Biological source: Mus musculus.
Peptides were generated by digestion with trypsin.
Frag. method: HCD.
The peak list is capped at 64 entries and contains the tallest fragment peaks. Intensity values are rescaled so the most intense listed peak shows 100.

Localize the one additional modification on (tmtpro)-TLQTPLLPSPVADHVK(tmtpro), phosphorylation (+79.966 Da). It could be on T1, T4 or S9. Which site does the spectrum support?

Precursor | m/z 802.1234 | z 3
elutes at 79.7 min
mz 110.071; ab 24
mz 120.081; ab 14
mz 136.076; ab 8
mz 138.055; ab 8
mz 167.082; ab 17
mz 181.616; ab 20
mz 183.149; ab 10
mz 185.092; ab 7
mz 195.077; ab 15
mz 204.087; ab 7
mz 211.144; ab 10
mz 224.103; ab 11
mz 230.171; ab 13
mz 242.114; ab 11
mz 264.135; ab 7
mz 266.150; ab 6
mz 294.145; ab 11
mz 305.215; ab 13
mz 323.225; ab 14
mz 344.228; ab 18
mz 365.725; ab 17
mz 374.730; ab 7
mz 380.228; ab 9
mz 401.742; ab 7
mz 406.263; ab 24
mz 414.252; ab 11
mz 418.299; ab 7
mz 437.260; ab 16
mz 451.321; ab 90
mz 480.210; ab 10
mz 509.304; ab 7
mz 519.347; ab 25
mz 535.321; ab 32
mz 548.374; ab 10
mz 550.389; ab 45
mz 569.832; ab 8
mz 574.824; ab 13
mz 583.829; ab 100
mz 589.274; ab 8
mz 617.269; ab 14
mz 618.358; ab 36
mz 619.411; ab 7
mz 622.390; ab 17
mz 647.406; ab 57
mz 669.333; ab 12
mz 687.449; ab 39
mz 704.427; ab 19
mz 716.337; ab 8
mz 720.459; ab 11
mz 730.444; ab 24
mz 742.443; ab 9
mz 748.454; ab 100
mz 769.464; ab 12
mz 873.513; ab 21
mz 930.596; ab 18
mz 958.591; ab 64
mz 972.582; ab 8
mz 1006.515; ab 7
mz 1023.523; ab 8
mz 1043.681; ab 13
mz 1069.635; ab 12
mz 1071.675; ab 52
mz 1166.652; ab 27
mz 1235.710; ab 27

The site is S9, and the peptide is written (tmtpro)-TLQTPLLPS(ph)PVADHVK(tmtpro). The observation of b4+ at 748.454, b6+ at 958.591 and b7+ at 1071.675 is consistent with S9 and inconsistent with T4. Judged by b3+ at 647.406, b4+ at 748.454 and b6+ at 958.591, the fit is to S9 and not to T1.

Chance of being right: 0.99
Fragment annotation: 748.45: b4+, 451.32: y1+, 958.59: b6+, 647.41: b3+, 1071.68: b7+, 550.39: y2+, 687.45: y3+, 618.36: y9-H3PO4++, 535.32: y7++, 1235.71: y9-H3PO4+, 519.35: b2+, 110.07: immonium H, 406.26: b1+, 730.44: b4-H2O+, 873.51: y5+, 930.60: a6+, 344.23: y3++, 437.26: y5++, 305.22: intact tag, 1043.68: a7+, 769.46: p-H3PO4+++, 1069.64: y7+, 720.46: a4+, 183.15: PL-CO internal, 211.14: PL internal, 569.83: y8-H3PO4++, 972.58: y6+, 401.74: y4++, 619.41: a3+